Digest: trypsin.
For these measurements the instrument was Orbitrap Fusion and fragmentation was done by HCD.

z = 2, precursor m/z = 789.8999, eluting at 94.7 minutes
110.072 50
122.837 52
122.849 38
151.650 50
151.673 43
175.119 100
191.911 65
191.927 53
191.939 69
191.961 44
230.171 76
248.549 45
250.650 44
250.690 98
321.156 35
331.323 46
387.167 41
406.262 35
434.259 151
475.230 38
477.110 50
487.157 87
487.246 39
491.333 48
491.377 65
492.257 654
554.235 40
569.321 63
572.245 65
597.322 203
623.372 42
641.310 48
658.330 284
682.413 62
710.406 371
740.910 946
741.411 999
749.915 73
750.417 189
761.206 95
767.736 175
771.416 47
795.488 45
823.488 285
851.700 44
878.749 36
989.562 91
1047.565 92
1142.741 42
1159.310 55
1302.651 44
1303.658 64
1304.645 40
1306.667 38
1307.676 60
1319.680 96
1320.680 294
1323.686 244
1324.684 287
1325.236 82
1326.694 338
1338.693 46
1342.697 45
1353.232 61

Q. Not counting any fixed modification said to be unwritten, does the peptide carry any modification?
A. Yes: a TMTpro tag on the N-terminus and phosphorylation on S6.

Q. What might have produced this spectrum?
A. [+304.2071]-EYIIPS[+79.9663]PGYR [0.99]

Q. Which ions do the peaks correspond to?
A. 175.119 [y1+], 321.156 [y2-NH3+], 406.262 [a1+], 434.259 [b1+], 475.230 [y4-NH3+], 492.257 [y4+], 569.321 [a2+], 597.322 [b2+], 658.330 [y6-H3PO4+], 682.413 [a3+], 710.406 [b3+], 740.910 [p-H3PO4++], 741.411 [p-H3PO4++ isotope], 771.416 [y7-H3PO4+], 823.488 [b4+], 989.562 [b6-H3PO4+], 1047.565 [y9-H3PO4+]

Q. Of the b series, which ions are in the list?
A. b1, b2, b3 and b4.